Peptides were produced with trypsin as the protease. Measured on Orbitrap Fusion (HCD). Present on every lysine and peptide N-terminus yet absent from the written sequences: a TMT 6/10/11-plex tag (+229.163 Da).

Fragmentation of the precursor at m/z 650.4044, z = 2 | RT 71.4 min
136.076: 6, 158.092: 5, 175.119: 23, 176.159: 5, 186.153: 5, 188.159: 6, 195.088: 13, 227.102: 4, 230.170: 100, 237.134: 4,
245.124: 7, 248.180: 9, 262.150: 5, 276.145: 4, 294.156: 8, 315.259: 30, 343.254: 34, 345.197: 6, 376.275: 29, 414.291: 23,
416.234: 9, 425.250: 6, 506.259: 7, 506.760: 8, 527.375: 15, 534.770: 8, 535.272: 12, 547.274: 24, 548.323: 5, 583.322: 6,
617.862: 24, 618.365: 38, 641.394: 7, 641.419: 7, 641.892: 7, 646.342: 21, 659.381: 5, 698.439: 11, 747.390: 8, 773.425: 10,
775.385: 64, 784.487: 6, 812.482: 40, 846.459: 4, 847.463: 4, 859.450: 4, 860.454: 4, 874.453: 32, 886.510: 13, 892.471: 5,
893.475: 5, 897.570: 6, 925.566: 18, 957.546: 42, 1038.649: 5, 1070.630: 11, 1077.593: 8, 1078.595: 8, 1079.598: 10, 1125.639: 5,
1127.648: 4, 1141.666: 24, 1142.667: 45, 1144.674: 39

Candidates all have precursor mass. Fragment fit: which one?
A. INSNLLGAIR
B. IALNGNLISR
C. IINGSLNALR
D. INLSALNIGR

Answer B: IALNGNLISR.

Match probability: 90%
Annotated peaks: 158.092: y1-NH3 | 175.119: y1 | 230.170: intact tag | 245.124: y2-NH3 | 262.150: y2 | 315.259: a1 | 343.254: b1 | 414.291: b2 | 527.375: b3 | 641.394: p-H2O++ | 641.419: b4 | 641.892: p-NH3++ | 659.381: y6 | 698.439: b5 | 773.425: y7 | 784.487: a6 | 812.482: b6 | 886.510: y8 | 897.570: a7 | 925.566: b7 | 957.546: y9 | 1038.649: b8